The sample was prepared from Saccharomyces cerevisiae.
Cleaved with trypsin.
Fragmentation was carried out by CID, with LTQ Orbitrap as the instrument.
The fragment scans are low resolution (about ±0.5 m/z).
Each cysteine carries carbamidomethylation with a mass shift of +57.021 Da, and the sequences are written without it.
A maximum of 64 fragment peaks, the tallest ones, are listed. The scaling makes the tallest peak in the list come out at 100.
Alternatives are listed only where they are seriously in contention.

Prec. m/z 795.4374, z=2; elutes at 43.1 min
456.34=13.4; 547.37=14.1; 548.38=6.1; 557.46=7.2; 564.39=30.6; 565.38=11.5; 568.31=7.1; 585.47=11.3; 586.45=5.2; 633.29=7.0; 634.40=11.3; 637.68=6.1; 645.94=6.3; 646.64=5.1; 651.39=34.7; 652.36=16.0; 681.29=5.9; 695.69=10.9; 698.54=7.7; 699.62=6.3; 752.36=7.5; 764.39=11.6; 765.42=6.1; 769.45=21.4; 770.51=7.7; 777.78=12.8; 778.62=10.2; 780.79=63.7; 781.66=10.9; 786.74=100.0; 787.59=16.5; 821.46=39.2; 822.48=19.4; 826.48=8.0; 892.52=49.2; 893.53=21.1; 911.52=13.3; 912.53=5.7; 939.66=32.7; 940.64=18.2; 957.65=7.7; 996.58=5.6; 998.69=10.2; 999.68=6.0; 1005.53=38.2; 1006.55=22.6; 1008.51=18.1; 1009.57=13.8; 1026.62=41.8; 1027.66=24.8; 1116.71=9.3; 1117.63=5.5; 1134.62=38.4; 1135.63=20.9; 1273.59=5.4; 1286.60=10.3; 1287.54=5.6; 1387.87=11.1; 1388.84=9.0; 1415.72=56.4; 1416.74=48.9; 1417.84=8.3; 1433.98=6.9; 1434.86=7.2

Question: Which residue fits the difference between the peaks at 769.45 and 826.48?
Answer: Peak-to-peak difference 57.03; matches glycine (G), residue mass 57.02.

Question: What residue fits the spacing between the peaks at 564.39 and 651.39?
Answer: Gap 87.00: serine (S), residue mass 87.03.

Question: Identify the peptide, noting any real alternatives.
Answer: SLVREIAGLSPYER - firm

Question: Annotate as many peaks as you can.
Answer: 786.74: p-H2O++, 1415.72: b13+, 892.52: y8+, 1416.74: b13+ 13C, 1026.62: b10+, 821.46: y7+, 1134.62: y10+, 1005.53: y9+, 651.39: y5+, 939.66: b9+, 564.39: y4+, 1027.66: b10+ 13C, 1006.55: y9+ 13C, 769.45: b7+, 893.53: y8+ 13C, 1135.63: y10+ 13C, 822.48: y7+ 13C, 940.64: b9+ 13C, 652.36: y5+ 13C, 547.37: y4-NH3+, 456.34: b4+, 764.39: y6+, 565.38: y4+ 13C, 634.40: y5-NH3+, 585.47: b5+, 695.69: y12++, 1116.71: y10-H2O+, 826.48: b8+, 698.54: b6+, 770.51: b7+ 13C, 557.46: a5+, 568.31: b5-NH3+, 633.29: y5-H2O+, 645.94: y11++, 548.38: y4-NH3+ 13C, 765.42: y6+ 13C, 681.29: b6-NH3+, 586.45: b5+ 13C